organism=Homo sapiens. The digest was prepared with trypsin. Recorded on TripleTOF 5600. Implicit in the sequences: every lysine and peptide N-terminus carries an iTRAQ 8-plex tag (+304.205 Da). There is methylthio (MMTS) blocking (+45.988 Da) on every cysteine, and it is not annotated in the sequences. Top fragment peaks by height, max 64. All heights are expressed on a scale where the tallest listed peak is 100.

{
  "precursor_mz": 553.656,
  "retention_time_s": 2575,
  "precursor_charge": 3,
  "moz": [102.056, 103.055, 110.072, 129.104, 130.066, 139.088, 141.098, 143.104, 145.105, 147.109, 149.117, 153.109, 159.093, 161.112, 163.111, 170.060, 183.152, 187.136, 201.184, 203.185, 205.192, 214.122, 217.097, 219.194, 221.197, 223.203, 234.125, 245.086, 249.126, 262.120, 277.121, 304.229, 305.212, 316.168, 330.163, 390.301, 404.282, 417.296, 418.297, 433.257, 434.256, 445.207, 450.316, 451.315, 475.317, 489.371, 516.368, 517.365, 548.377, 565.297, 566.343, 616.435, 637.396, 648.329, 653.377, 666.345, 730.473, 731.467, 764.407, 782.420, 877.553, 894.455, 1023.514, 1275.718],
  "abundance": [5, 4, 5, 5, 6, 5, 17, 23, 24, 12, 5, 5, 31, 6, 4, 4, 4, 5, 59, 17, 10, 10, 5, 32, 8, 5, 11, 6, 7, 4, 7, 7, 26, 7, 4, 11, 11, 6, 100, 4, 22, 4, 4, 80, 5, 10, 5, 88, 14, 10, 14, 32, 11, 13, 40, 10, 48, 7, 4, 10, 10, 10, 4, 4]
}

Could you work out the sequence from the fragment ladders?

In neutral form, the 3+ precursor at m/z 553.656 has a mass of 1657.946 Da.

y series, C-terminal end first, starting from the mass of water plus a proton (19.018):
y1 451.315: +432.297 = K(+304.21)
y2 566.343: +115.028 = D
y3 653.377: +87.034 = S
y4 782.420: +129.043 = E
Remainder from the last y ion to MH+: 876.53 = a gap that this step does not resolve

Series: b; read from: N-terminus; start: a proton (1.007):
b1 418.297: +417.290 = L/I with the terminal +304.21
b2 517.365: +99.068 = V
b3 616.435: +99.070 = V
b4 730.473: +114.038 = N
b5 877.553: +147.080 = F

The peptide that matches is LVVNFESDK, with a calculated mass of 1657.950 Da. The ladders do not distinguish L from I.

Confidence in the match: 0.99
Ions assigned:
- 418.297: b1
- 517.365: b2
- 451.315: y1
- 730.473: b4
- 653.377: y3
- 616.435: b3
- 305.212: intact tag
- 566.343: y2
- 390.301: a1
- 234.125: NF-CO internal
- 877.553: b5
- 489.371: a2
- 782.420: y4
- 277.121: FE internal
- 102.056: imm E
- 262.120: NF internal
- 764.407: y4-H2O